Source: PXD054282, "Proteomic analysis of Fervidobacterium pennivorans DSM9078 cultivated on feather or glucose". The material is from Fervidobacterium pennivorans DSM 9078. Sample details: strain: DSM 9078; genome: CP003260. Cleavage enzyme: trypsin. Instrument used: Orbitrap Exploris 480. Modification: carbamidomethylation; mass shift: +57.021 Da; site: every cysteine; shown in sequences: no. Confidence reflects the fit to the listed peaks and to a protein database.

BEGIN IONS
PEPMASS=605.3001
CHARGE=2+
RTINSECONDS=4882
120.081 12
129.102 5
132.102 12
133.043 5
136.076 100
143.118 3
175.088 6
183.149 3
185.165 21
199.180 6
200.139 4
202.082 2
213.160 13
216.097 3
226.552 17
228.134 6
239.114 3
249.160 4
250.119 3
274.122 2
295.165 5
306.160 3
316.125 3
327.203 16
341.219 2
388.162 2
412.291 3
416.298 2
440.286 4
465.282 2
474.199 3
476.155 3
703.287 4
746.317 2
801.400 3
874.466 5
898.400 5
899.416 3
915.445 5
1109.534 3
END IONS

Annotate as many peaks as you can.
132.102: y1 +L
295.165: y2 +Y
213.160: b2 +VL
327.203: b3 +N
440.286: b4 +L
898.400: b8-NH3
185.165: a2
412.291: a4
200.139: int(LN-CO)
202.082: int(SN)
228.134: int(LN)
274.122: int(LC)
316.125: int(SNN)
341.219: int(LNL)
388.162: int(NLC)
476.155: int(CSNN)
133.043: imm. C(cam)
136.076: imm. Y

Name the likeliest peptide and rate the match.
VLNLCSNNYL
Estimated probability: 99%
Other possibilities: none

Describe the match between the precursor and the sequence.
The m/z should be 605.3003 in theory, so the error is -0.3 ppm.

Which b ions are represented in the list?
b2, b3 and b4.

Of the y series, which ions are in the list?
y1 and y2.

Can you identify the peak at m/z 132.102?
m/z 132.102 is assigned as y1, that is, the last residue (L), charge 1+.